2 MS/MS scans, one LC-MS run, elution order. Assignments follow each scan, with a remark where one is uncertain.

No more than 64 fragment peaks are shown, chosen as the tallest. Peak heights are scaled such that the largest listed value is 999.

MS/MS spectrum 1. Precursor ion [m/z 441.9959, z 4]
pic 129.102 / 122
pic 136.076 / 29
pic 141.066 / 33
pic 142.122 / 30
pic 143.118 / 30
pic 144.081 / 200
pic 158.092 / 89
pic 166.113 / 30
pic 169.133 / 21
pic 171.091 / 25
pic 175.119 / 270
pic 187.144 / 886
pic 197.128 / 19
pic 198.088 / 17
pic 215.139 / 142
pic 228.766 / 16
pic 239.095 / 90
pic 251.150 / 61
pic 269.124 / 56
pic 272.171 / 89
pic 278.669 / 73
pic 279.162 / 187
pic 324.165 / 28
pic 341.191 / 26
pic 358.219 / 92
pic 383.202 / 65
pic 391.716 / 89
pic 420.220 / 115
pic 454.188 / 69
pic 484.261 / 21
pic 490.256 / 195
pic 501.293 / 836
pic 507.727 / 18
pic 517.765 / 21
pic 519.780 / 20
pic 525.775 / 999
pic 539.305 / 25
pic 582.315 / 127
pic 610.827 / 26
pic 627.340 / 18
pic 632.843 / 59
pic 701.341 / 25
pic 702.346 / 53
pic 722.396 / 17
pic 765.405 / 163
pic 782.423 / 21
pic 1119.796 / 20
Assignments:
175.119	y1
279.162	y7^3+
525.775	y10^2+
582.315	y11^2+
610.827	y12^2+
215.139	b2
158.092	y1-NH3
197.128	b2-H2O
187.144	a2
Proposed sequence: TISAATGLSAGRGGFRSR - 0.65

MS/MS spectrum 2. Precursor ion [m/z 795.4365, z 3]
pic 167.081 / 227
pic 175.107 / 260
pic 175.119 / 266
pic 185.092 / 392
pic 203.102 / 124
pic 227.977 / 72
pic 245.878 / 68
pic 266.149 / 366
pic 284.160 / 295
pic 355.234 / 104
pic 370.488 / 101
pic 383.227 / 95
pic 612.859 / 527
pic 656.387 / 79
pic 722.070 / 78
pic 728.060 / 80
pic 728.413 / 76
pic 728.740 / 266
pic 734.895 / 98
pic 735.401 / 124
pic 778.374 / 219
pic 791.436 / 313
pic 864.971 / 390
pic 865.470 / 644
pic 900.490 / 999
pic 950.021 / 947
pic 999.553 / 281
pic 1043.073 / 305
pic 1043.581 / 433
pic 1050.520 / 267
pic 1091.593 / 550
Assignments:
175.119	y1
656.387	y6
612.859	y11^2+
734.895	y13^2+
791.436	y14^2+
900.490	y16^2+
950.021	y17^2+
999.553	y18^2+
1043.073	y19^2+
1091.593	y20^2+
203.102	b2
185.092	b2-H2O
175.107	a2
266.149	internal PSV-H2O
284.160	internal PSV
383.227	internal PSVV
735.401	y13^2+ iso1
1043.581	y19^2+ iso1
Proposed sequence: TTPSVVAFLEDGERLIGQPAKR - 0.90

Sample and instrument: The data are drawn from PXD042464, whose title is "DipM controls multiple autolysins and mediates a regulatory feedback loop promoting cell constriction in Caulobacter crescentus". The origin of the sample is Caulobacter vibrioides. The study maps protein interaction partners of the cell-division regulator DipM and its autolysin targets in Caulobacter crescentus by crosslinking co-immunoprecipitation and mass spectrometry. These runs belong to the SdpA-FLAG bait experiment, in which the FLAG-tagged lytic transglycosylase SdpA is compared with an untagged SdpA control strain. Formaldehyde-crosslinked cells grown in M2G with xylose were lysed (French press, Triton X-100), anti-FLAG magnetic bead pull-down, on-bead trypsin digestion, C18 cleanup, LC-MS/MS on Q Exactive Plus. The sample: strain: NA1000 derivative; material: cells; extract: anti-FLAG co-immunoprecipitation after formaldehyde crosslinking. The protease used was trypsin. Data were collected with HCD fragmentation on Q Exactive Plus.